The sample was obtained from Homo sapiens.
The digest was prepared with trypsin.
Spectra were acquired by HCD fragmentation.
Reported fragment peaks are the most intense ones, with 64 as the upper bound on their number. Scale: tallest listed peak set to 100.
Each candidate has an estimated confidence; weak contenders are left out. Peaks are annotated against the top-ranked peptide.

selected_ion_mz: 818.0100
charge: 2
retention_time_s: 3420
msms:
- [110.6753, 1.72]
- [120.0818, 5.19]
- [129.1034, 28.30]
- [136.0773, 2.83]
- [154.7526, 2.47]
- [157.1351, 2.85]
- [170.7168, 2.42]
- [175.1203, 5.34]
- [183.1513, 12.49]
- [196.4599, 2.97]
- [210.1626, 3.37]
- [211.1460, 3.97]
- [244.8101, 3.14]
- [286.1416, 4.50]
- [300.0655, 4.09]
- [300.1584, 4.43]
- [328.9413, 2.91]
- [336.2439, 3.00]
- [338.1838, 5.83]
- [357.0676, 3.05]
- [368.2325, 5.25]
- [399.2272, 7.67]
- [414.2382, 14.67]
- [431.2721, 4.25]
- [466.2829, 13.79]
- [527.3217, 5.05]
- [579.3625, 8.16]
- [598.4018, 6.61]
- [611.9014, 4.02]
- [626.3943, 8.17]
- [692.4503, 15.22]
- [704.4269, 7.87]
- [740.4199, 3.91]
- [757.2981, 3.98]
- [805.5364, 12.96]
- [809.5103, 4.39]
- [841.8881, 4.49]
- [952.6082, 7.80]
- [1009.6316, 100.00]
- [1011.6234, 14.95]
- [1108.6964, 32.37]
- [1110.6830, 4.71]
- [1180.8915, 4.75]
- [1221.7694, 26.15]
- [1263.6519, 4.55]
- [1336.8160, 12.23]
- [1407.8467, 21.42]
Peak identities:
m/z 175.12: y1
m/z 338.18: y2
m/z 466.28: y3
m/z 579.36: y4
m/z 692.45: y5
m/z 805.54: y6
m/z 952.61: y7
m/z 1009.63: y8
m/z 1108.70: y9
m/z 1221.77: y10
m/z 1336.82: y11
m/z 1407.85: y12
m/z 704.43: y12 2+
m/z 414.24: b4
m/z 527.32: b5
m/z 626.39: b6
m/z 210.16: b2-H2O
m/z 211.15: b2-NH3
m/z 809.51: parent-NH3 2+
m/z 286.14: int. VAD
m/z 300.16: int. ADL
m/z 399.23: int. VADL
m/z 431.27: int. GFLL
m/z 120.08: imm. F
m/z 136.08: imm. Y
Putative IDs:
1. KVADLVGFLLLKYR, 99%
Modified residues: none
Elemental formula: C79H131N19O18
Intensity explained: 73%
Protein's organism: Homo sapiens